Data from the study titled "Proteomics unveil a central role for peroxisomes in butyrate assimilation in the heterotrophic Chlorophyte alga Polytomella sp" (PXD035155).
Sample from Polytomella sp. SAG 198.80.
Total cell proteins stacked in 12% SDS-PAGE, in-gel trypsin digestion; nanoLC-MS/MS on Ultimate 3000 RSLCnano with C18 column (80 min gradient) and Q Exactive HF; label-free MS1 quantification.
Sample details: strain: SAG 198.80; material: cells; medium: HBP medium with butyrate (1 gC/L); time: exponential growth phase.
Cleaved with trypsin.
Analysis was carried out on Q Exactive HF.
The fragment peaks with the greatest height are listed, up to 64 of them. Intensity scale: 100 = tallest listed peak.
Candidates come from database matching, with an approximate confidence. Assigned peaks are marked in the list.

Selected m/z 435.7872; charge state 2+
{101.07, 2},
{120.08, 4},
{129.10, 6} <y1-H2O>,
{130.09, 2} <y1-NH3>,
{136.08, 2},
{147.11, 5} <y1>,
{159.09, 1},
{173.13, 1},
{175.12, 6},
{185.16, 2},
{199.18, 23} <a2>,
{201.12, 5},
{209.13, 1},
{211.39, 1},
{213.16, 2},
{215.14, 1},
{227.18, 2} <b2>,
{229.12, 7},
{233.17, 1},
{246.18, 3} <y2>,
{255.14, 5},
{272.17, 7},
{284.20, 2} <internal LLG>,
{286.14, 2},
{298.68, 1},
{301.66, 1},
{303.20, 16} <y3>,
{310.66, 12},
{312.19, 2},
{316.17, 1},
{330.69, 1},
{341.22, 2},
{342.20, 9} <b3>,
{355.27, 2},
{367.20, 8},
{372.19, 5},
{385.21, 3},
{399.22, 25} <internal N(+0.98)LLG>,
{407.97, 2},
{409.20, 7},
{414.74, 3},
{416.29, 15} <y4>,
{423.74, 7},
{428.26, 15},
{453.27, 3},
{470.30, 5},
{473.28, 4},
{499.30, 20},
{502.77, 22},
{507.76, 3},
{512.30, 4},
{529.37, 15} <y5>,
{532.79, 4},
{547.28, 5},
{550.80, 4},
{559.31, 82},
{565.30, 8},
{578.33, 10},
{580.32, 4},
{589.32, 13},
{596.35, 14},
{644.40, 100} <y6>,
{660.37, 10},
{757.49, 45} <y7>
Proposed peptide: LLN(+0.98)LLGVK - high, 99%
Mods: deamidation on N3 | Elemental formula: C41H75N9O11 | Calculated monoisotopic mass: 869.5586 Da | Precursor mass error: +1.4 ppm | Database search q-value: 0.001 | Precursor neutral mass: 869.560 Da | Order taken from the database: none